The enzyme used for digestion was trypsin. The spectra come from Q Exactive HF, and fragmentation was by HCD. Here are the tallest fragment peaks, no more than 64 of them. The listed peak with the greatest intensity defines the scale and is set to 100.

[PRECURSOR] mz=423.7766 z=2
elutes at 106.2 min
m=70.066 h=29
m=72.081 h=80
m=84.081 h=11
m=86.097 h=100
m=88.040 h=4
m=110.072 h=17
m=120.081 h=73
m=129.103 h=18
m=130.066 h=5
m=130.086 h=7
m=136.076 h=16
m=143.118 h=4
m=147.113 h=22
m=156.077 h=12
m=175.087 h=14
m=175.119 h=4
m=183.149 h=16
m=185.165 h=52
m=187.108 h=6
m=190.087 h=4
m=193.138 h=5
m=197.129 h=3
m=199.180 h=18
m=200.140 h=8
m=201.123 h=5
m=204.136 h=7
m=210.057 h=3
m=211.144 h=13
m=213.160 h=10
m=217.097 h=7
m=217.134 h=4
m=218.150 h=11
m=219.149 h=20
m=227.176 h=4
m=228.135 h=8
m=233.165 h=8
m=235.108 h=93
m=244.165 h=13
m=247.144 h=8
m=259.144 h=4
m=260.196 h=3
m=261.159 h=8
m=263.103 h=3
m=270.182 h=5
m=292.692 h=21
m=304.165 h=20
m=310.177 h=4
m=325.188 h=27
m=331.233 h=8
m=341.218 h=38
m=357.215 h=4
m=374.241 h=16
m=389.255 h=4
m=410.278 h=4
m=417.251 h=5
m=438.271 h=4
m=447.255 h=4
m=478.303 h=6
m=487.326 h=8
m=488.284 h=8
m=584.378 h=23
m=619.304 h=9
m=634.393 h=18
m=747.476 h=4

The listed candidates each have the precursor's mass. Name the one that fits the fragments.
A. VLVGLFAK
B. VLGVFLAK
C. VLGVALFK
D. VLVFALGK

Option B.

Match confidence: 0.99
Annotation: imm. V at 72.081 | imm. K-NH3 at 84.081 | imm. L/I at 86.097 | imm. F at 120.081 | y1-H2O at 129.103 | y1-NH3 at 130.086 | y1 at 147.113 | a2 at 185.165 | y2-H2O at 200.140 | y2-NH3 at 201.123 | b2 at 213.160 | y2 at 218.150 | internal VF-CO at 219.149 | internal FL-CO at 233.165 | internal VF at 247.144 | internal FL at 261.159 | b3 at 270.182 | internal GVF at 304.165 | y3 at 331.233 | y7++ at 374.241 | internal LGVF at 417.251 | y4 at 478.303 | y6 at 634.393 | y7 at 747.476